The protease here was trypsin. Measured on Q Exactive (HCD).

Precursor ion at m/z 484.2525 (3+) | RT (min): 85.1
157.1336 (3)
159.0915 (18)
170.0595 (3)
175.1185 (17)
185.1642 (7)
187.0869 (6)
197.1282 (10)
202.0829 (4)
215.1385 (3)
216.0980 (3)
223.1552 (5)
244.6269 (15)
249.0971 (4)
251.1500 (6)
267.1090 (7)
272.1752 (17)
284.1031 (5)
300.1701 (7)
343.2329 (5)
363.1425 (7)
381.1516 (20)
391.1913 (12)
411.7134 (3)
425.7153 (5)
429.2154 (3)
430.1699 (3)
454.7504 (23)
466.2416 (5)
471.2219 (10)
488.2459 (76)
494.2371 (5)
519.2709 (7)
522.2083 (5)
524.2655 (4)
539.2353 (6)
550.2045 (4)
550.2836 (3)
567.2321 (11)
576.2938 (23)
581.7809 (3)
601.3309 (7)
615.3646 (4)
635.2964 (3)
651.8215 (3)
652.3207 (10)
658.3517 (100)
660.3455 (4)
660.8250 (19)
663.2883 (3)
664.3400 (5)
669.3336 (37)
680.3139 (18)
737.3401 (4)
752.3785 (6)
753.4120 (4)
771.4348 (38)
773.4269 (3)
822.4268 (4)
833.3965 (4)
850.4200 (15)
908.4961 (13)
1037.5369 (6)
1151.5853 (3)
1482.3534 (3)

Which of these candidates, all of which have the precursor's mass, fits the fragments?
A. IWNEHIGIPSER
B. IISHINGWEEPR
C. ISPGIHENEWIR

The answer is A. Matched b and y ion counts: 18 for A, 3 for B and 2 for C.

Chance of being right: 99%
Assigned peaks: immonium W (159.0915), y1 (175.1185), internal-HI-28 (223.1552), y4(2+) (244.6269), internal-EH-18 (249.0971), internal-HI (251.1500), internal-EH (267.1090), a2 (272.1752), b2 (300.1701), internal-NEH-18 (363.1425), internal-NEH (381.1516), y3 (391.1913), b7(2+) (425.7153), internal-WNE (430.1699), y8(2+) (454.7504), y4-17 (471.2219), y4 (488.2459), internal-NEHI (494.2371), y9(2+) (519.2709), internal-WNEH (567.2321), y10(2+) (576.2938), y5 (601.3309), a5 (652.3207), y6 (658.3517), y11-17(2+) (660.8250), b5-17 (663.2883), y11(2+) (669.3336), b5 (680.3139), y7 (771.4348), a7 (822.4268), b7-17 (833.3965), b7 (850.4200), y8 (908.4961), y9 (1037.5369), y10 (1151.5853)